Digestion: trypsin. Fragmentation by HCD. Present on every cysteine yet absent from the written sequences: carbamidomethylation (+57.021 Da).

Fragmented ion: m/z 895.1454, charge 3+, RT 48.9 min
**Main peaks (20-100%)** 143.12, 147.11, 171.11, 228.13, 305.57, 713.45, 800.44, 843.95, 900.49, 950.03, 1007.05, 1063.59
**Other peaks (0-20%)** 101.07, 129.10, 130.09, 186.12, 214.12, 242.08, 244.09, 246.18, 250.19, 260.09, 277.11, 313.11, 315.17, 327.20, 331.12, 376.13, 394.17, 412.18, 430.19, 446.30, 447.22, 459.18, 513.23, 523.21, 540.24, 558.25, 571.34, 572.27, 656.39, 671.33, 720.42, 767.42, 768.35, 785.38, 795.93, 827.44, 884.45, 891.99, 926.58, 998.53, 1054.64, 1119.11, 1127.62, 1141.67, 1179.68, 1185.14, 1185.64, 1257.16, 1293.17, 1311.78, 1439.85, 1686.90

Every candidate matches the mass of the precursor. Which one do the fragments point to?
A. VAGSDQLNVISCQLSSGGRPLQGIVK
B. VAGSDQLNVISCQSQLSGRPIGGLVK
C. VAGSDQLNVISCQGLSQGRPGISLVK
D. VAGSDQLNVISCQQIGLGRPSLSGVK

The answer is C.

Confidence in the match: high, 99%
Marked peaks:
900.49 y17++
843.95 y16++
1007.05 y19++
171.11 b2
143.12 a2
1063.59 y20++
950.03 y18++
228.13 b3
800.44 y15++
713.45 y7
147.11 y1
331.12 internal SDQ
1141.67 y11
244.09 internal DQ
246.18 y2
327.20 internal LNV
1257.16 y24++
926.58 y9
214.12 internal NV
1311.78 y13
430.19 b5
130.09 y1-NH3
446.30 y4
1185.64 y22++ isotope
412.18 b5-H2O
186.12 internal NV-CO
540.24 b6-H2O
313.11 internal SDQ-H2O
998.53 y19-NH3++
1686.90 y16
129.10 y1-H2O
884.45 b9
558.25 b6
785.38 b8
1127.62 y21++
671.33 b7
571.34 y11++
656.39 y13++
891.99 y17-NH3++
242.08 internal GSD-H2O
1119.11 y21-NH3++
101.07 immonium Q
315.17 b4
768.35 b8-NH3
1054.64 y10
1185.14 y22++
376.13 internal SCQ
260.09 internal GSD
720.42 y14++